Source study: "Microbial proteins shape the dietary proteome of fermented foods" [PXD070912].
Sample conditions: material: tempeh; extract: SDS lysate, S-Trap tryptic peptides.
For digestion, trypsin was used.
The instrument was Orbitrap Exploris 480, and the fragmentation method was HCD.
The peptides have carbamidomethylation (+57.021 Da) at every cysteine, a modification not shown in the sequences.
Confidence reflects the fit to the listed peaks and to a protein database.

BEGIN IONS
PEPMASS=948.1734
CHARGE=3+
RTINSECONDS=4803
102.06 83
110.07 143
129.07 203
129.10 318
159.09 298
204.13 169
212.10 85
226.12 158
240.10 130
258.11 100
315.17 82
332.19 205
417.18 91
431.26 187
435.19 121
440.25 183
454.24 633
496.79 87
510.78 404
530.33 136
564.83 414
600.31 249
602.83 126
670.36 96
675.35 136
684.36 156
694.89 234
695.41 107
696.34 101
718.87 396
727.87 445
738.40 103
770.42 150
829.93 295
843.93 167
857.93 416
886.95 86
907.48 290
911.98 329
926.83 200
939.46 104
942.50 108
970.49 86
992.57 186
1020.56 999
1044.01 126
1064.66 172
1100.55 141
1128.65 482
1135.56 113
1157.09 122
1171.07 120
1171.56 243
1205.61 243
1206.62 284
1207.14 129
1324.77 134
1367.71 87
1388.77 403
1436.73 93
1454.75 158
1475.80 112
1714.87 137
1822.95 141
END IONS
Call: TLNRN(+0.98)GLHLPSYSPYPQM(+15.99)IIVVQGK
Match probability: 0.90
Lower-ranked matches: TLN(+0.98)RNGLHLPSYSPYPQM(+15.99)IIVVQGK [0.10]
Modified residues: deamidation on N5 and oxidation on M18
Elemental formula: C128H204N34O37S
Mass error: +4.8 ppm
Backbone bonds with an ion: 15 of 24
Neutral mass: 2841.498 Da
Matched peaks for the first candidate: y2 (204.13), y3 (332.19), y4 (431.26), y5 (530.33), y10 (1128.65), y10^2 (564.83), y12 (1388.77), y12^2 (694.89), y13 (1475.80), y13^2 (738.40), y16 (1822.95), y16^2 (911.98), b5 (600.31), b7 (770.42), b8 (907.48), b8^2 (454.24), b9 (1020.56), b9^2 (510.78), b11^2 (602.83), b12 (1367.71), b12^2 (684.36), b13 (1454.75), b13^2 (727.87), b15 (1714.87), b15^2 (857.93), b17^2 (970.49), b18^2 (1044.01), b19^2 (1100.55), b20^2 (1157.09), b21^2 (1206.62), y1-H2O (129.10), y3-NH3 (315.17), y12-CH4SO (1324.77), b12-H2O^2 (675.35), b13-H2O (1436.73), b13-H2O^2 (718.87), a9 (992.57), precursor-CH4SO^3 (926.83), precursor-NH3^3 (942.50), int PQ (226.12), int PSYS (435.19), imm H (110.07)